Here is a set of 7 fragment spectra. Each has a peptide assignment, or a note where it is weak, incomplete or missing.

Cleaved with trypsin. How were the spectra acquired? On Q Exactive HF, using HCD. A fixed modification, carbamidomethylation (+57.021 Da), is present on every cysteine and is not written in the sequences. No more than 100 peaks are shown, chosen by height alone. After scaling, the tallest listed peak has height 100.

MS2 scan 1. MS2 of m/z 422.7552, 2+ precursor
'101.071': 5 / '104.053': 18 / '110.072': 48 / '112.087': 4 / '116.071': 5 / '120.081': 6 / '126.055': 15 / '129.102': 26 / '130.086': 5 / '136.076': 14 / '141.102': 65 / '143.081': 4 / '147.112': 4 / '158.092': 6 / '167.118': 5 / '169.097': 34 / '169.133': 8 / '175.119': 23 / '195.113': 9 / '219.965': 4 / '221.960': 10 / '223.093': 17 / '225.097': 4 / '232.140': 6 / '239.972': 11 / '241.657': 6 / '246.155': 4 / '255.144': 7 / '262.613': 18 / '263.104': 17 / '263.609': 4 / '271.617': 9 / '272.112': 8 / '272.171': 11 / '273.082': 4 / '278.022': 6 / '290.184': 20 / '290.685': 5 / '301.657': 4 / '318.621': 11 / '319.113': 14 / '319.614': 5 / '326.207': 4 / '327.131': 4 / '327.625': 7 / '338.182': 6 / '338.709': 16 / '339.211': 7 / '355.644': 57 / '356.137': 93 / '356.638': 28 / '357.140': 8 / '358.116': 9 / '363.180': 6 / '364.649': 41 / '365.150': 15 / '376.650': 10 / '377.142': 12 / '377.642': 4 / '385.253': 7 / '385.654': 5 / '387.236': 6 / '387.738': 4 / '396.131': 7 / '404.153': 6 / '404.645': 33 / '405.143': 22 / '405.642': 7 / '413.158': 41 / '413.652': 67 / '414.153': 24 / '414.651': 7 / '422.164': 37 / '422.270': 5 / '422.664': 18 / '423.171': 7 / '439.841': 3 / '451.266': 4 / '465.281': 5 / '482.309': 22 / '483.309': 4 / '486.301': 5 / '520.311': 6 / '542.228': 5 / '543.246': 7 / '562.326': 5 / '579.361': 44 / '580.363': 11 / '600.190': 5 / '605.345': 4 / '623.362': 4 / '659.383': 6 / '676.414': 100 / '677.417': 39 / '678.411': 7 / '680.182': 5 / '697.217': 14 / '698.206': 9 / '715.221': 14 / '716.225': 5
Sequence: APPIPPPR, less likely, 20%; else APPLPPPR, less likely, 20%; else APPPIPPR, less likely, 5%
Observed mass: 843.496 Da
Identified fragments, taking the likeliest candidate: 175.12 = y1; 272.17 = y2; 579.36 = y5; 290.18 = y5²⁺; 676.41 = y6; 338.71 = y6²⁺; 387.24 = y7²⁺; 169.10 = b2; 158.09 = y1-NH3; 255.14 = y2-NH3; 659.38 = y6-NH3; 141.10 = a2; 112.09 = immonium R-NH3; 290.69 = y5²⁺ isotope; 339.21 = y6²⁺ isotope; 387.74 = y7²⁺ isotope; 580.36 = y5 isotope; 677.42 = y6 isotope

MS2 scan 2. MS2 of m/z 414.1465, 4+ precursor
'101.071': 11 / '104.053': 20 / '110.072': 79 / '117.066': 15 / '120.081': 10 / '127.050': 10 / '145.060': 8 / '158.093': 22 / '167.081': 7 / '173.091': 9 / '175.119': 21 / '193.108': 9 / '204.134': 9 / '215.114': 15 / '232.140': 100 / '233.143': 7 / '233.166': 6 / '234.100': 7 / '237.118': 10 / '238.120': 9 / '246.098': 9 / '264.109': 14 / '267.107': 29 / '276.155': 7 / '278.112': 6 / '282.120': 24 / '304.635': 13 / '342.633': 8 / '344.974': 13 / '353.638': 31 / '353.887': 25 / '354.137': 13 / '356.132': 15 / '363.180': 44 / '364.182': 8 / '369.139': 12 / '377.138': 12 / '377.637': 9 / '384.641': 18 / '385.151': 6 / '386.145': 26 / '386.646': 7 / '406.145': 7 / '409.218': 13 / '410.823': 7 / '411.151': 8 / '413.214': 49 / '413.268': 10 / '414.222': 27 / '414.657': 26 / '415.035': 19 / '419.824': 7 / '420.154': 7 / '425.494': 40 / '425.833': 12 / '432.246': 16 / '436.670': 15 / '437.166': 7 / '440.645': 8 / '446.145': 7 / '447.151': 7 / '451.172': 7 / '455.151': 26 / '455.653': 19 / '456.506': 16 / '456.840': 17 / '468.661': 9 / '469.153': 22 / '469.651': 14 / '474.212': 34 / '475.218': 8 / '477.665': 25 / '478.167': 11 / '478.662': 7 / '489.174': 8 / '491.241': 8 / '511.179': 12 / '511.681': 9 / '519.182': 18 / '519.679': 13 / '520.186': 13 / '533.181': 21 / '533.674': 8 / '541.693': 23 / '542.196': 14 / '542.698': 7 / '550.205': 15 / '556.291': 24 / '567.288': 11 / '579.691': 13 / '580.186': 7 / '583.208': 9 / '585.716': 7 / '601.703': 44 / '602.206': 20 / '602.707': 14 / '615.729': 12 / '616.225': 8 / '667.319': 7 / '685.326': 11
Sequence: unassigned
Observed mass: 1652.557 Da

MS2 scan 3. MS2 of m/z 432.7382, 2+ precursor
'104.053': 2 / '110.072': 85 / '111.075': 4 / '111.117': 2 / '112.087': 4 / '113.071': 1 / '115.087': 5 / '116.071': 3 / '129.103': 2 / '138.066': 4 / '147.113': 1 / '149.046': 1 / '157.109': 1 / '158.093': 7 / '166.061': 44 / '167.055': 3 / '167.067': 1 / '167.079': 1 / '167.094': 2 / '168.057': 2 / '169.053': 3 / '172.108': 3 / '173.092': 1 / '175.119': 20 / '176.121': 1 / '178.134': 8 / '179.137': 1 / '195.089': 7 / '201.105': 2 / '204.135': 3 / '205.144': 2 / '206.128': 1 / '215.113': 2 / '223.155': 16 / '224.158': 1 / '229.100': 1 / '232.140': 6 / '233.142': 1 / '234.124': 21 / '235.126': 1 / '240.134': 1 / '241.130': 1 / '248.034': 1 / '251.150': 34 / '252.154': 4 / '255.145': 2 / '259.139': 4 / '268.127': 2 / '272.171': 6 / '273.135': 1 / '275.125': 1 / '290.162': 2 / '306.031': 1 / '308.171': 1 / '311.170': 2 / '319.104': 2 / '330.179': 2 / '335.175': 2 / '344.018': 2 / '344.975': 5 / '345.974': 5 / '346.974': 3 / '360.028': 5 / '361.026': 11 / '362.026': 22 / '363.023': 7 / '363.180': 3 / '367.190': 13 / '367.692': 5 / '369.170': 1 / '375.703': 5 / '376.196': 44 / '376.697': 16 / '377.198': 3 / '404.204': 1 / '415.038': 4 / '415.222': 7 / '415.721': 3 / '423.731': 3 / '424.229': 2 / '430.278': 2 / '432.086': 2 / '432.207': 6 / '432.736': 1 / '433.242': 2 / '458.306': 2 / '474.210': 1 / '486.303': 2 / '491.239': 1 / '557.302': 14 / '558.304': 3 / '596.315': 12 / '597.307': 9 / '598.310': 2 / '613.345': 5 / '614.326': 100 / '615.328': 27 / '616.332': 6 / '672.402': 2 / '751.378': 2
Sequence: unassigned
Observed mass: 863.462 Da

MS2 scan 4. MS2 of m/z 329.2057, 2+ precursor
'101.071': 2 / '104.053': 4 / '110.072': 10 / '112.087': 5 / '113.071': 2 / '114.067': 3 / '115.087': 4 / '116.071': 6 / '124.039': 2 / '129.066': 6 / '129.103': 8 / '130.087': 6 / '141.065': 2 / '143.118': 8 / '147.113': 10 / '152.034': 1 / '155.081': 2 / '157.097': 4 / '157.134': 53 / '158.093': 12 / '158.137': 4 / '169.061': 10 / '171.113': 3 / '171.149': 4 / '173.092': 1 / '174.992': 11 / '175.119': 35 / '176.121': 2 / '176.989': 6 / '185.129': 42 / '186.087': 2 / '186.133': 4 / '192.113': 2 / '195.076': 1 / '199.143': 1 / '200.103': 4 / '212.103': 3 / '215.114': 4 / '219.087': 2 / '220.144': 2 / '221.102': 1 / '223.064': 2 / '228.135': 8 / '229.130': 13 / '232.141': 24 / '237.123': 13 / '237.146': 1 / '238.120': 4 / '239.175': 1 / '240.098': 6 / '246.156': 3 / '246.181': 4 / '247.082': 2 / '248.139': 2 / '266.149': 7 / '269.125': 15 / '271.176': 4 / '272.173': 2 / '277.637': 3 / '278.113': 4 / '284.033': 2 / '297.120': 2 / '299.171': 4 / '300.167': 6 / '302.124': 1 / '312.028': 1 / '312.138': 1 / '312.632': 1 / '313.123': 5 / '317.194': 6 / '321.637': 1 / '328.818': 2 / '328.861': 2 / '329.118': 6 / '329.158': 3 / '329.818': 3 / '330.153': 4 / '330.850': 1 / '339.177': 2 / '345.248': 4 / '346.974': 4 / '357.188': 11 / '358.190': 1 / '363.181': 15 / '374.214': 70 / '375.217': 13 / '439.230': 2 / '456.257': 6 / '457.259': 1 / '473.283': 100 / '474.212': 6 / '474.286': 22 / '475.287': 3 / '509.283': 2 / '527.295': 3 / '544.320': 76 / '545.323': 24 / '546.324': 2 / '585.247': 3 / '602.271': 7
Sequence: IAVGAAR, highly likely, 95%
Mass error: -0.2 ppm; Bond coverage: 6 of 6; Observed mass: 656.397 Da
Identified fragments: 175.12 = y1; 246.16 = y2; 317.19 = y3; 374.21 = y4; 473.28 = y5; 237.15 = y5²⁺; 544.32 = y6; 185.13 = b2; 158.09 = y1-NH3; 229.13 = y2-NH3; 300.17 = y3-NH3; 357.19 = y4-NH3; 456.26 = y5-NH3; 527.30 = y6-NH3; 157.13 = a2; 101.07 = int. GA-CO; 129.07 = int. GA; 129.10 = int. VG-CO; 143.12 = int. AV-CO; 157.10 = int. VG; 171.11 = int. AV; 200.10 = int. GAA; 228.14 = int. AVG; 299.17 = int. AVGA; 112.09 = immonium R-NH3; 158.14 = a2 isotope; 176.12 = y1 isotope; 186.13 = b2 isotope; 358.19 = y4-NH3 isotope; 375.22 = y4 isotope; 457.26 = y5-NH3 isotope; 474.29 = y5 isotope; 475.29 = y5 2nd isotope; 545.32 = y6 isotope; 546.32 = y6 2nd isotope

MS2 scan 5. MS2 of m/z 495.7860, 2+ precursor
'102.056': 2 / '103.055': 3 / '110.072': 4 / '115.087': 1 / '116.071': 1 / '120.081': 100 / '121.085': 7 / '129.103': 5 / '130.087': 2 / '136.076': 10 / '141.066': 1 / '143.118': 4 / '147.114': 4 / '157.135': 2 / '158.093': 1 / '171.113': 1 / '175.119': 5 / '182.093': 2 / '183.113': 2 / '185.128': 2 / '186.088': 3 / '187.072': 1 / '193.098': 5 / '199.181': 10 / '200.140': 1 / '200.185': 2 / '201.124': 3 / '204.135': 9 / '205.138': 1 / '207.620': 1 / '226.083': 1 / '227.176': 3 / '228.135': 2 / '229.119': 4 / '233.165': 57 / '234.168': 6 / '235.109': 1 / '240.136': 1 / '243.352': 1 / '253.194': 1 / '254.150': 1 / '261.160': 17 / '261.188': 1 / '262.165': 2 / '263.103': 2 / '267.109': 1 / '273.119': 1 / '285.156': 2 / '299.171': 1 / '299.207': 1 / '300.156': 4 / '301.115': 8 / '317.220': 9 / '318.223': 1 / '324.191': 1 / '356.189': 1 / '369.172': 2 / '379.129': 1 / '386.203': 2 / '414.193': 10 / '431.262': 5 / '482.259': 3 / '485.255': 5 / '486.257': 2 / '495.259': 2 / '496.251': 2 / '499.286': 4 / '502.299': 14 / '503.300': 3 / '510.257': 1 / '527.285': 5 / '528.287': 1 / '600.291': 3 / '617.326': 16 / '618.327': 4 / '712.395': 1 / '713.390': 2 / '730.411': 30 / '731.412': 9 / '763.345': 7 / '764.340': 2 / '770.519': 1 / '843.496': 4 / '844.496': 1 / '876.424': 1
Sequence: FLLDANLGK, almost certain, 99%
Mass error: +2.9 ppm; Bond coverage: 8 of 8; Observed mass: 989.557 Da
Identified fragments: 147.11 = y1; 204.14 = y2; 317.22 = y3; 431.26 = y4; 502.30 = y5; 617.33 = y6; 730.41 = y7; 843.50 = y8; 261.16 = b2; 129.10 = y1-H2O; 130.09 = y1-NH3; 299.21 = y3-H2O; 207.62 = y4-NH3²⁺; 712.40 = y7-H2O; 713.39 = y7-NH3; 233.17 = a2; 143.12 = int. LG-CO; 158.09 = int. AN-CO; 171.11 = int. LG; 186.09 = int. AN; 187.07 = int. DA; 199.18 = int. LL-CO; 200.14 = int. NL-CO; 201.12 = int. LD-CO; 227.18 = int. LL; 228.14 = int. NL; 229.12 = int. LD; 285.16 = int. NLG; 299.17 = int. ANL; 300.16 = int. LDA; 301.12 = int. DAN; 120.08 = immonium F; 121.09 = immonium F isotope; 200.19 = int. LL-CO isotope; 205.14 = y2 isotope; 234.17 = a2 isotope; 262.17 = b2 isotope; 318.22 = y3 isotope; 503.30 = y5 isotope; 618.33 = y6 isotope; 731.41 = y7 isotope; 844.50 = y8 isotope

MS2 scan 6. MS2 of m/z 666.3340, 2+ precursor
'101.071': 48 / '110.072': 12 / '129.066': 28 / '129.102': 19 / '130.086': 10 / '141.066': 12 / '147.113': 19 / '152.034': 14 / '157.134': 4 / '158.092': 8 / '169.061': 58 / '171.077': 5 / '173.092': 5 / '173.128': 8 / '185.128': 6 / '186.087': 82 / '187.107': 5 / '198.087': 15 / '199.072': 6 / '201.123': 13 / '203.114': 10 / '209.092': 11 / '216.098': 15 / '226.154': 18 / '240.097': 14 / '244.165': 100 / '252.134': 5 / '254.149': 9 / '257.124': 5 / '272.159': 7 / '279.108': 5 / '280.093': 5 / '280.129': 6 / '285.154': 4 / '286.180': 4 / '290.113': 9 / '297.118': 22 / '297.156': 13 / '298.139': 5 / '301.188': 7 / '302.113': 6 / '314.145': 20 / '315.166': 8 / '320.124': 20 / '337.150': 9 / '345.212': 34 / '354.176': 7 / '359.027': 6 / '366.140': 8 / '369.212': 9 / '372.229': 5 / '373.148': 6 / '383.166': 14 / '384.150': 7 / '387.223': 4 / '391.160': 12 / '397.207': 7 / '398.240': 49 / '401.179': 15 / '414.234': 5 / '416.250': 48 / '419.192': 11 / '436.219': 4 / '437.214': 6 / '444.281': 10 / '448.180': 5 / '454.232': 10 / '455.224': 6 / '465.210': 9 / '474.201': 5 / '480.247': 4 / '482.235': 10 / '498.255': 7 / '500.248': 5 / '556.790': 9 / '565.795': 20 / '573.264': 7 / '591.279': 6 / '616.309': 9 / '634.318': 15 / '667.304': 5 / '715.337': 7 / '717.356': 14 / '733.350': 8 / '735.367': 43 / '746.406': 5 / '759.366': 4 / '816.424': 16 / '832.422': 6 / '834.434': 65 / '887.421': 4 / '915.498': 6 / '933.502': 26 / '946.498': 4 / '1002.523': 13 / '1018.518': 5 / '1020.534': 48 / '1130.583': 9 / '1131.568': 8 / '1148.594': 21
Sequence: unidentified
Observed mass: 1330.653 Da

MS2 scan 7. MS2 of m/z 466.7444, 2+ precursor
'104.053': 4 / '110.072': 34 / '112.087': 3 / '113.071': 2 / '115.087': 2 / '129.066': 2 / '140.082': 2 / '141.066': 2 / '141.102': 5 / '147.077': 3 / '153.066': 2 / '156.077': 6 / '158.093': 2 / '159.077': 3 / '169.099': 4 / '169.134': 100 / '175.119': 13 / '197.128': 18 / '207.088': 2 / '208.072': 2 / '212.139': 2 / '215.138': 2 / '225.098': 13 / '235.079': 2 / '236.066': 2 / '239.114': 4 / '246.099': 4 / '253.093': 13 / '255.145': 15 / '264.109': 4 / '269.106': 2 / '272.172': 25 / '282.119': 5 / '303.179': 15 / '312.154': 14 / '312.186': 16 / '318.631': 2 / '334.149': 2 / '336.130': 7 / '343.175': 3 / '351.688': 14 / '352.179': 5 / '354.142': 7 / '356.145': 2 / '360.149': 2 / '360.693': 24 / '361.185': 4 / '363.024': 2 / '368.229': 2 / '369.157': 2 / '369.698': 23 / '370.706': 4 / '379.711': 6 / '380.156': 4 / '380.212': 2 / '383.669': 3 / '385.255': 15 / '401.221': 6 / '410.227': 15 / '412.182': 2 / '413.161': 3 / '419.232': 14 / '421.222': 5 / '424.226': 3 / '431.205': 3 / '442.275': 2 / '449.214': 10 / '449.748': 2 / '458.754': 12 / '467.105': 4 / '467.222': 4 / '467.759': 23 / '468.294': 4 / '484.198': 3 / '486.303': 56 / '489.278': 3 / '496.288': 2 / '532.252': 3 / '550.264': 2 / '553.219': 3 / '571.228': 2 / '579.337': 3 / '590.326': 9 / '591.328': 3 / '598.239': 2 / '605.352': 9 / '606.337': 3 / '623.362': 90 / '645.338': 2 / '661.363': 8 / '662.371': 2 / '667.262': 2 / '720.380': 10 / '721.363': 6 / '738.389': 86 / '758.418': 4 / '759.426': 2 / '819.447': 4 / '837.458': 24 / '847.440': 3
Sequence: SSLLMEPR, more likely than not, 75%
Observed mass: 931.474 Da
Identified fragments: 175.12 = y1; 272.17 = y2; 401.22 = y3; 532.25 = y4; 645.34 = y5; 758.42 = y6; 379.71 = y6²⁺; 158.09 = y1-NH3; 255.15 = y2-NH3; 370.71 = y6-H2O²⁺; 147.08 = a2; 104.05 = immonium M; 112.09 = immonium R-NH3; 380.21 = y6²⁺ isotope; 759.43 = y6 isotope